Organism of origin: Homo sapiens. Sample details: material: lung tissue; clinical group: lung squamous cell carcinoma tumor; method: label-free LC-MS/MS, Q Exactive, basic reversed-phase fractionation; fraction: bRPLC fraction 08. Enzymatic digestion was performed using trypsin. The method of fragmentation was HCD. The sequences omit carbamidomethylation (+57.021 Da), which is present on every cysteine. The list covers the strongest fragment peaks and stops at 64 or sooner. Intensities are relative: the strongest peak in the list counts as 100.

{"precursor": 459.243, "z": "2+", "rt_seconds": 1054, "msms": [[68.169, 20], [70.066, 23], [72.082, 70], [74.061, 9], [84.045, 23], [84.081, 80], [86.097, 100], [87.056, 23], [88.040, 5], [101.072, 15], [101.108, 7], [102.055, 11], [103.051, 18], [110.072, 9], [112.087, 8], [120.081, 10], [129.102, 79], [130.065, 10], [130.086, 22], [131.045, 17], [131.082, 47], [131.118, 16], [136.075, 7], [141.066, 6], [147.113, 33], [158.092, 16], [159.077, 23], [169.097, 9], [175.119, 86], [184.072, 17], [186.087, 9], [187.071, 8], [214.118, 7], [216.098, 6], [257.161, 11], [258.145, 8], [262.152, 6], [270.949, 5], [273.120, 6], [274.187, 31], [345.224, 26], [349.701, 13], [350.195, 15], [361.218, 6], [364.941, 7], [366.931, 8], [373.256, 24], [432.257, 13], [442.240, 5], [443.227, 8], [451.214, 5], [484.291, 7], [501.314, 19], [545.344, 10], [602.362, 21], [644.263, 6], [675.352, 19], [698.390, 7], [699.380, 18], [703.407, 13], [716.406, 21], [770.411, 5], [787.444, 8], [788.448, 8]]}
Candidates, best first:
#1 [Carbamyl]-SANTQVVR, 0.99
Modified residues: carbamylation on the N-terminus
Molecular formula: C36H64N14O14
Matched intensity: 43%
Bonds covered: 7 of 7
Taxon: Homo sapiens
Precursor neutral mass: 916.471 Da
Stretches of unproven order: none
Identified fragments: 175.119 -> y1; 274.187 -> y2; 373.256 -> y3; 501.314 -> y4; 602.362 -> y5; 716.406 -> y6; 787.444 -> y7; 131.045 -> b1; 158.092 -> y1-NH3; 257.161 -> y2-NH3; 484.291 -> y4-NH3; 698.390 -> y6-H2O; 699.380 -> y6-NH3; 349.701 -> y6-H2O^2; 350.195 -> y6-NH3^2; 770.411 -> y7-NH3; 184.072 -> b2-H2O; 103.051 -> a1; 443.227 -> internal NTQV; 72.082 -> immonium V; 74.061 -> immonium T; 84.045 -> immonium Q-NH3; 87.056 -> immonium N; 101.072 -> immonium Q; 112.087 -> immonium R-NH3; 788.448 -> y7 M+1